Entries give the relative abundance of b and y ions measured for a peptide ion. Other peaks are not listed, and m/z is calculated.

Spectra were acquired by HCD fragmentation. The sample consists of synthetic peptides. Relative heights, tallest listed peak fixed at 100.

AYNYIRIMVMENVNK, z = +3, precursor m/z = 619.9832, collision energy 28
[1124.592:1.58] b_9
[964.459:1.95] y_8
[894.483:12.84] b_7
[893.953:9.45] y_14++
[833.419:11.21] y_7
[812.421:100.00] y_13++
[781.399:2.33] b_6
[755.399:26.68] y_12++
[734.350:17.11] y_6
[673.868:16.08] y_11++
[617.326:7.57] y_10++
[603.310:10.05] y_5
[562.800:1.36] b_9++
[512.214:1.21] b_4
[474.267:6.65] y_4
[447.745:1.47] b_7++
[391.203:4.48] b_6++
[349.151:4.90] b_3
[261.156:12.78] y_2
[235.108:19.62] b_2
[147.113:10.89] y_1

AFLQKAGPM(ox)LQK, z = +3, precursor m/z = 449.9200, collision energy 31
[1016.556:3.71] y_9
[888.497:68.41] y_8
[760.402:95.46] y_7
[716.409:1.47] b_7
[689.365:65.77] y_6
[638.858:13.29] y_11++
[632.344:24.61] y_5
[588.350:4.08] b_5
[565.324:81.64] y_10++
[535.291:6.13] y_4
[508.781:27.76] y_9++
[444.752:69.82] y_8++
[407.235:0.88] b_8++
[388.255:14.93] y_3
[380.705:1.92] y_7++
[345.186:3.99] y_6++
[332.197:6.49] b_3
[316.675:8.25] y_5++
[275.171:15.94] y_2
[219.113:100.00] b_2
[147.113:33.08] y_1

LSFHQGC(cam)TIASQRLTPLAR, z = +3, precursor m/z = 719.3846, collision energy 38
[1022.031:4.09] y_18++
[978.515:5.72] y_17++
[904.981:22.00] y_16++
[836.452:93.16] y_15++
[772.422:100.00] y_14++
[743.912:9.63] y_13++
[670.425:9.11] y_6
[663.896:6.06] y_12++
[613.372:4.12] y_11++
[557.341:10.59] y_5
[556.830:6.32] y_10++
[521.312:4.05] y_9++
[485.251:7.58] b_4
[456.293:14.72] y_4
[246.156:3.78] y_2
[201.123:7.25] b_2
[175.119:28.44] y_1

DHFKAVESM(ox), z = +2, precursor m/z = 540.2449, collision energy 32
[914.437:9.11] b_8
[827.405:38.79] b_7
[827.397:38.79] y_7
[698.362:16.72] b_6
[680.328:10.78] y_6
[599.294:16.67] b_5
[552.233:2.49] y_5
[528.257:9.48] b_4
[482.731:7.10] y_8++
[481.196:1.79] y_4
[457.722:3.78] b_8++
[414.206:2.87] b_7++
[414.202:2.87] y_7++
[400.162:25.05] b_3
[349.685:1.38] b_6++
[253.093:100.00] b_2
[166.053:66.89] y_1

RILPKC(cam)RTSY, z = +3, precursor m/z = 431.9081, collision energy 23
[911.440:5.07] y_7
[814.388:11.77] y_6
[686.293:81.84] y_5
[608.424:14.55] b_5
[569.308:2.64] y_9++
[556.821:29.08] b_9++
[526.262:11.69] y_4
[513.305:7.50] b_8++
[480.329:6.02] b_4
[462.782:7.56] b_7++
[456.224:23.84] y_7++
[384.731:5.13] b_6++
[383.277:100.00] b_3
[343.650:15.60] y_5++
[304.716:12.32] b_5++
[270.192:11.44] b_2
[269.113:6.78] y_2
[182.081:24.82] y_1

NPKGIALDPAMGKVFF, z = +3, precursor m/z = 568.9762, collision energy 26
[1011.497:1.37] y_9
[977.541:6.21] b_10
[896.470:15.89] y_8
[809.452:48.39] b_8
[799.417:11.27] y_7
[770.421:7.98] b_15++
[728.380:24.50] y_6
[696.887:7.56] b_14++
[694.425:12.13] b_7
[647.353:1.57] b_13++
[597.340:20.64] y_5
[581.341:13.29] b_6
[554.795:1.56] b_11++
[540.318:2.11] y_4
[510.303:6.01] b_5
[506.252:5.39] y_9++
[489.274:9.08] b_10++
[453.756:18.92] b_9++
[448.739:100.00] y_8++
[412.223:0.74] y_3
[405.229:18.93] b_8++
[397.219:2.74] b_4
[364.694:1.94] y_6++
[347.716:2.39] b_7++
[340.198:2.55] b_3
[313.155:6.99] y_2
[291.174:0.58] b_6++
[212.103:1.39] b_2
[166.086:33.06] y_1

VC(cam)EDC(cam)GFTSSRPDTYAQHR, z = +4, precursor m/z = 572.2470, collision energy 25
[1013.937:0.64] y_17++
[987.464:1.84] y_8
[949.416:5.56] y_16++
[891.902:4.22] y_15++
[888.354:0.84] b_15++
[868.296:3.82] b_7
[811.887:19.34] y_14++
[806.822:3.14] b_14++
[783.376:14.90] y_13++
[775.385:2.94] y_6
[756.298:1.55] b_13++
[729.637:29.71] y_18+++
[721.228:20.67] b_6
[709.842:100.00] y_12++
[704.623:0.73] b_18+++
[676.294:19.38] y_17+++
[674.337:2.10] y_5
[659.318:60.25] y_11++
[633.280:7.89] y_16+++
[615.802:13.94] y_10++
[594.937:12.62] y_15+++
[541.594:2.89] y_14+++
[522.587:5.04] y_13+++
[511.274:11.27] y_4
[504.176:3.78] b_4
[494.236:2.77] y_8++
[473.564:19.79] y_12+++
[440.236:8.07] y_3
[439.881:3.10] y_11+++
[389.149:4.54] b_3
[388.196:4.80] y_6++
[337.672:2.25] y_5++
[312.178:3.16] y_2
[260.106:31.76] b_2
[256.140:3.68] y_4++
[175.119:3.04] y_1
[147.417:0.45] y_3+++

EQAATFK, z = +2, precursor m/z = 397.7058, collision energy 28
[537.303:100.00] y_5
[466.266:50.34] y_4
[395.229:51.17] y_3
[294.181:36.89] y_2
[258.108:3.99] b_2
[147.113:43.14] y_1

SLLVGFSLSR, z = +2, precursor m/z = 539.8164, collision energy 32
[991.594:0.08] y_9
[878.509:26.34] y_8
[765.425:56.64] y_7
[704.398:0.09] b_7
[666.357:100.00] y_6
[617.366:0.20] b_6
[609.336:12.57] y_5
[470.297:0.65] b_5
[462.267:9.72] y_4
[439.758:0.51] y_8++
[413.276:1.98] b_4
[383.216:0.92] y_7++
[375.235:2.40] y_3
[314.207:38.82] b_3
[262.151:2.33] y_2
[201.123:63.04] b_2
[175.119:4.69] y_1

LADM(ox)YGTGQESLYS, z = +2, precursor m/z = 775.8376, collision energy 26
[1282.562:44.21] b_12
[1169.478:35.47] b_11
[1082.446:27.93] b_10
[667.276:18.63] b_6
[610.254:20.84] b_5
[447.191:28.56] b_4
[300.155:22.83] b_3
[269.113:100.00] y_2
[185.128:14.76] b_2

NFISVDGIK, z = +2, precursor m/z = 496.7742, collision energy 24
[878.498:3.58] y_8
[733.352:0.12] b_7
[731.430:100.00] y_7
[676.330:0.19] b_6
[618.346:73.19] y_6
[531.314:6.67] y_5
[462.235:0.67] b_4
[439.753:4.34] y_8++
[432.245:4.22] y_4
[375.203:17.26] b_3
[366.219:1.48] y_7++
[317.218:5.57] y_3
[262.119:38.99] b_2
[260.197:0.46] y_2
[147.113:2.40] y_1

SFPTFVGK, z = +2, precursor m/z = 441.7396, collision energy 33
[648.372:100.00] y_6
[551.319:29.96] y_5
[450.271:26.12] y_4
[398.224:2.82] y_7++
[332.160:1.06] b_3
[324.689:93.36] y_6++
[303.203:19.57] y_3
[235.108:17.30] b_2
[204.134:19.17] y_2
[147.113:9.42] y_1

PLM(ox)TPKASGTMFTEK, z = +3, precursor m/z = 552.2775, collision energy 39
[1196.598:7.40] y_11
[1099.545:7.78] y_10
[971.450:20.34] y_9
[900.413:14.66] y_8
[813.381:9.99] y_7
[779.386:5.73] y_14++
[756.360:7.49] y_6
[690.339:5.67] b_13++
[655.312:13.82] y_5
[598.803:10.20] y_11++
[556.280:5.83] b_5
[550.276:5.86] y_10++
[524.271:18.97] y_4
[459.227:11.51] b_4
[377.203:21.09] y_3
[358.180:14.43] b_3
[276.155:16.92] y_2
[211.144:25.61] b_2
[147.113:100.00] y_1

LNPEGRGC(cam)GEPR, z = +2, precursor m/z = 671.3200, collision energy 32
[1167.521:1.80] b_11
[1070.468:71.92] b_10
[941.426:3.42] b_9
[675.288:8.01] y_6
[667.352:3.13] b_6
[618.266:1.72] y_5
[557.757:12.24] y_10++
[458.236:2.72] y_4
[444.709:16.85] y_8++
[272.172:100.00] y_2
[228.134:7.36] b_2
[175.119:9.84] y_1